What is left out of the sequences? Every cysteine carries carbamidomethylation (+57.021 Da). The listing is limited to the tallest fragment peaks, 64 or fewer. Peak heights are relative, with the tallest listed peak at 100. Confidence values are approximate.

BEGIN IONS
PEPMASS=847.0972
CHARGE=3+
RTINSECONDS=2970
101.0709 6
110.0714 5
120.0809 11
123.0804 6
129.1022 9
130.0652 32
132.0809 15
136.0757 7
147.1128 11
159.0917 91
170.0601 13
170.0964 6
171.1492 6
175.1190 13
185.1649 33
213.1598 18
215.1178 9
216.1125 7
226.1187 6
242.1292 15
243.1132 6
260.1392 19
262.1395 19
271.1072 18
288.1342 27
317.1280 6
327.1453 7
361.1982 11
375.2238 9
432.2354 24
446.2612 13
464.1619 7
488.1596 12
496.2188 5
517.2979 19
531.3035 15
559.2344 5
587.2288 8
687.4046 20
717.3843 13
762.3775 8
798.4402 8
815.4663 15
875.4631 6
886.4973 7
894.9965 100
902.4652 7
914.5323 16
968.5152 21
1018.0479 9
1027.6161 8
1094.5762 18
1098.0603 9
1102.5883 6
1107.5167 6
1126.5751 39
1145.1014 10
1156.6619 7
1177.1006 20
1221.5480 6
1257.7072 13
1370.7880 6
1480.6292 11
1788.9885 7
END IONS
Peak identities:
101.0709,Q immonium
110.0714,H immonium
129.1022,y1-H2O
147.1128,y1
159.0917,W immonium
185.1649,int IV-CO
213.1598,int IV
215.1178,y4-NH3++
260.1392,a2
262.1395,y2
288.1342,b2
317.1280,int GCV
327.1453,b3-H2O
375.2238,y3
446.2612,y4
464.1619,int GCVM[Oxidation]
517.2979,y5
687.4046,y7
798.4402,y8-NH3
815.4663,y8
894.9965,y17++
914.5323,y9
968.5152,y18++
1018.0479,y19++
1027.6161,y10
1094.5762,y21-CH4SO++
1098.0603,y20++
1126.5751,y21++
1145.1014,y22-CH4SO++
1156.6619,y11
1177.1006,y22++
1257.7072,y12
1370.7880,y13
1788.9885,y17
Interpretation: WTGCVM[Oxidation]PPSHLTEIVQGIAAIDK (0.99)
Mods: oxidation on M6 | Precursor mass error: +3.4 ppm | Intensity explained: 67% | Cleavages seen: 18 of 22 | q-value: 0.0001 | Neutral mass: 2538.270 Da | Stretches of unproven order: P7-H10, G17-I18

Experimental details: Cleavage enzyme: trypsin. Instrument = Orbitrap Exploris 480; fragmentation = HCD.